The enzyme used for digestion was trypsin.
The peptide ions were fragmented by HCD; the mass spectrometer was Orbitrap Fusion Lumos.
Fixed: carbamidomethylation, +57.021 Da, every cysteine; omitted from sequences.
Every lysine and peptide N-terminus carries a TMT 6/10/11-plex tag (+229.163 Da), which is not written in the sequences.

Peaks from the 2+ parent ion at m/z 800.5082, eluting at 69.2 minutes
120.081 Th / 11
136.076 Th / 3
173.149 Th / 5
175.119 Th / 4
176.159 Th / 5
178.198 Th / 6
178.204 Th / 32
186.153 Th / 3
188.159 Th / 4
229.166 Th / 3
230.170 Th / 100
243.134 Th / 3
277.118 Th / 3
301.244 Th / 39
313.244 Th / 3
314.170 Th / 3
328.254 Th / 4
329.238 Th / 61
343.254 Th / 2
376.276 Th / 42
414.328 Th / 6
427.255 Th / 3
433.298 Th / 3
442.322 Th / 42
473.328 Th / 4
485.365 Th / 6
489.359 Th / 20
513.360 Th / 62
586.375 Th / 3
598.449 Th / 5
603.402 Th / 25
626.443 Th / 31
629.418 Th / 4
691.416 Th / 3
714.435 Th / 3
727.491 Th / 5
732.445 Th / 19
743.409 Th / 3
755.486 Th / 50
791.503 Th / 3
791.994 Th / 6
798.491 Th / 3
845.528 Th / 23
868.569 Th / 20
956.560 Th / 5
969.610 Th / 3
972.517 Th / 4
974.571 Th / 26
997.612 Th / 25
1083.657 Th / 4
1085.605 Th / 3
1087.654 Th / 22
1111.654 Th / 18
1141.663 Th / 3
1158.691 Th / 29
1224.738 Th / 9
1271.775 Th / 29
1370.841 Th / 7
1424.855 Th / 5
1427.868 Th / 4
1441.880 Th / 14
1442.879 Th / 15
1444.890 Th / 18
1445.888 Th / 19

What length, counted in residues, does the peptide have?
Residue count: 10.

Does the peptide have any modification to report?
No reportable modification.

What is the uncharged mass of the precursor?
1599.002 Da. Working: subtract the proton mass 1.00728 from the m/z, then multiply by 2.

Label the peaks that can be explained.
{"230.170": "whole tag", "513.360": "b3", "329.238": "b1", "755.486": "b5", "442.322": "b2", "376.276": "y1", "301.244": "a1", "626.443": "b4", "1271.775": "y9", "1158.691": "y8", "974.571": "y6", "997.612": "b7", "603.402": "y3", "845.528": "y5", "1087.654": "y7", "489.359": "y2", "868.569": "b6", "732.445": "y4", "1111.654": "b8", "1224.738": "b9", "485.365": "a3", "414.328": "a2", "791.994": "parent-NH3²⁺", "598.449": "a4", "727.491": "a5", "956.560": "y6-H2O", "1083.657": "a8", "427.255": "internal-LAIE", "714.435": "y4-H2O", "969.610": "a7", "243.134": "internal-IE", "791.503": "parent-H2O²⁺", "586.375": "y3-NH3", "1141.663": "y8-NH3", "314.170": "internal-AIE"}

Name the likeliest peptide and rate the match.
VLAIELENLK
Confidence: 0.99

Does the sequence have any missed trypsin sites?
No missed cleavages.